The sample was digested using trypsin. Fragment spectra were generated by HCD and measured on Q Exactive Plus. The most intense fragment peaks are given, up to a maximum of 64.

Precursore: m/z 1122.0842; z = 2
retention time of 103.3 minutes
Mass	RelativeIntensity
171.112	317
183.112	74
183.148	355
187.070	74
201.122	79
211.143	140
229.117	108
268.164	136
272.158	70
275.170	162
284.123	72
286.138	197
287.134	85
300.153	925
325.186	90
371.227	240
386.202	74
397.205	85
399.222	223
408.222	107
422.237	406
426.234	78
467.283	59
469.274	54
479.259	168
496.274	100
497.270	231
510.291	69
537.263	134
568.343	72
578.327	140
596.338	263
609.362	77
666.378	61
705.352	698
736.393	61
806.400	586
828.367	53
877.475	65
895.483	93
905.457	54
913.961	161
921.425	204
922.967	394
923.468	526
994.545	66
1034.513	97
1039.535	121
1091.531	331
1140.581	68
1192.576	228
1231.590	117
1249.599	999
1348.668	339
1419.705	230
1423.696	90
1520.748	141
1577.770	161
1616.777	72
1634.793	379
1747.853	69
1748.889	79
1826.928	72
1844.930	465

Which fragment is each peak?
  171.11 b2
  183.15 int. PI-28
  187.07 int. GE
  201.12 y2-17
  211.14 int. PI
  229.12 int. EV
  268.16 int. PIG
  272.16 a3
  275.17 y3
  284.12 int. PAD
  286.14 int. GEV
  287.13 int. GGTA
  300.15 b3
  325.19 int. PIGG
  371.23 a4
  399.22 b4
  422.24 y4
  426.23 int. PIGGT
  496.27 b5
  497.27 int. PIGGTA
  537.26 y5
  609.36 b6
  666.38 b7
  705.35 y7
  806.40 y8
  877.48 b10-18
  895.48 b10
  913.96 y20-18^2
  921.43 y9
  922.97 y20^2
  923.47 y20^2 13C
  994.55 b11
  1034.51 y10
  1091.53 y11
  1192.58 y12
  1231.59 y13-18
  1249.60 y13
  1348.67 y14
  1419.71 y15
  1520.75 y16
  1577.77 y17
  1616.78 y18-18
  1634.79 y18
  1826.93 y20-18
  1844.93 y20

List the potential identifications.
LGEVPIGGTAVGTGLN[Deamidated]TPADFGAK
Probability correct: 0.99

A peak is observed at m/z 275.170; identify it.
Identity of m/z 275.170: y3 - the last 3 residues (GAK), charge 1+.

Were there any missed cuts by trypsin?
No missed cleavages.